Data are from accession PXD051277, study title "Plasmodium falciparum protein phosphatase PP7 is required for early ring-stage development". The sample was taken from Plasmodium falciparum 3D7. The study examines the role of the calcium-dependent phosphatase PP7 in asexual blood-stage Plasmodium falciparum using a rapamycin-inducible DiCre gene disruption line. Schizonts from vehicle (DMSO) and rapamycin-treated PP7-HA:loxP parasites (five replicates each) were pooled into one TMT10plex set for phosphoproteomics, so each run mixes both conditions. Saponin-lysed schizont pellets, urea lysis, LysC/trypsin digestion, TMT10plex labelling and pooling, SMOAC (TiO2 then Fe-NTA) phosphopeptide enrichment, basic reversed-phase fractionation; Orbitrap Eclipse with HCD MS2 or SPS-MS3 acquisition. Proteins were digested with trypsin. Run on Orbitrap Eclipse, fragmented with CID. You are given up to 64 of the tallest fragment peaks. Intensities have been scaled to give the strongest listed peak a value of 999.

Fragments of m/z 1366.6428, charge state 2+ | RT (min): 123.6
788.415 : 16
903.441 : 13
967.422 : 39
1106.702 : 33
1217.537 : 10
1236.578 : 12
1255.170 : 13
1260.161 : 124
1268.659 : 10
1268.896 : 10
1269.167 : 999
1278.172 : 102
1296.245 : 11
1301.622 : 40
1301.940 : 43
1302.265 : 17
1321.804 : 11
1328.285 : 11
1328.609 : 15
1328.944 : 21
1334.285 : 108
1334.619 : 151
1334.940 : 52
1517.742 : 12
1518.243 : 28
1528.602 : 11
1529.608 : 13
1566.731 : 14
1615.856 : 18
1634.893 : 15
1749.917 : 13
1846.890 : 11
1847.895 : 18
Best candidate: [TMT6plex]-NIFS[Phospho]DDES[Phospho]DVDK[TMT6plex]EMIK[TMT6plex]
Probability: 60%
Peaks accounted for:
y5: 1106.702
y11 M+1: 1847.895
b5-98: 788.415
b11-98 M+1: 1529.608
b6-98: 903.441
y11: 1846.890
b11-98: 1528.602